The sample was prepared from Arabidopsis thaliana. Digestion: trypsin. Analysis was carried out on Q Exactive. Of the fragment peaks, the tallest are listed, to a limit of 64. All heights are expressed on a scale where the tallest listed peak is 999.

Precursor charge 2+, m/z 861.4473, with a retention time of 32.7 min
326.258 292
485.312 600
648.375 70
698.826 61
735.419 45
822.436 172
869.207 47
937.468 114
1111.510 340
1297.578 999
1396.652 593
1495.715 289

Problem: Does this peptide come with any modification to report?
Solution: Yes, specifically propionamide on C7.

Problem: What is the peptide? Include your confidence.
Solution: IIVVGEC[+71.0371]DSSYPIQK
Estimated probability: 0.90
Other candidates: none

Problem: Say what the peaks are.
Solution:
* 485.312 = y4
* 648.375 = y5
* 698.826 = y12²⁺
* 822.436 = y7
* 937.468 = y8
* 1111.510 = y9
* 1297.578 = y11
* 1396.652 = y12
* 1495.715 = y13